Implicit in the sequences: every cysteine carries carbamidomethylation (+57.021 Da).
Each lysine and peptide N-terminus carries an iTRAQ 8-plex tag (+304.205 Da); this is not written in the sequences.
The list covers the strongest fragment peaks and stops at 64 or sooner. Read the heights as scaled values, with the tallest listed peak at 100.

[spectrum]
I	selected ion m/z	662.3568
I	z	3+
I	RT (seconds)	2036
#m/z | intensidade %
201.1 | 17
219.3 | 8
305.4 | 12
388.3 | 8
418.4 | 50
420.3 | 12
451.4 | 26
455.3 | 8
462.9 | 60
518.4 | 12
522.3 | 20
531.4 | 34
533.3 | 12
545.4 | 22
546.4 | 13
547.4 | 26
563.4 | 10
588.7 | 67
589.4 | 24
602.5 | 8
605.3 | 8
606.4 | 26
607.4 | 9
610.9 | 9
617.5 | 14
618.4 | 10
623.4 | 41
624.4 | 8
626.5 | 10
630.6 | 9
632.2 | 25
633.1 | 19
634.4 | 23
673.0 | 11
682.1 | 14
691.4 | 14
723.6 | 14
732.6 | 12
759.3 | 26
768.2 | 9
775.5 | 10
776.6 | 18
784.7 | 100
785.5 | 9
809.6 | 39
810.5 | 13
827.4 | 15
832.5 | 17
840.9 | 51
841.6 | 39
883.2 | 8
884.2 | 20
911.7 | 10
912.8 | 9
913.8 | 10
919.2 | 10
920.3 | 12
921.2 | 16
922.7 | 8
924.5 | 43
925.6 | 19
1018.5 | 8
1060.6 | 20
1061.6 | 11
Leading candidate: LPCRDDDSVTAK - very strong, 99%
Elemental formula: C69[13C]14H141N23[15N]2O28S
Intensity explained: 49%
Bonds covered: 6 of 11
Protein: ARF GTPase-activating protein GIT2 (Git2, Q66H91)
Residues: 120-131
Order not fixed by the main ion series: P2-D6, S8-V9
Peaks accounted for:
784.7,y11^2+
588.7,b7^2+
462.9,y6^2+
418.4,b1
924.5,y6
623.4,y3
809.6,y5
531.4,b6^2+
451.4,y1
606.4,y3-NH3
522.3,y2 or b6-H2O^2+
925.6,y6 isotope
723.6,b10-H2O^2+
682.1,b9^2+
810.5,y5 isotope
732.6,b10^2+
673.0,b9-H2O^2+
768.2,b11^2+
607.4,y3-NH3 isotope
624.4,y3 isotope
605.3,y3-H2O

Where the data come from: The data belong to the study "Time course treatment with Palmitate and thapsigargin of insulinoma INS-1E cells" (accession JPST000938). Source organism: Rattus rattus. For digestion, trypsin was used. MS2 spectra: CID, acquired on LTQ Orbitrap Velos. Fragments were measured at unit resolution, so match them within 0.5 m/z.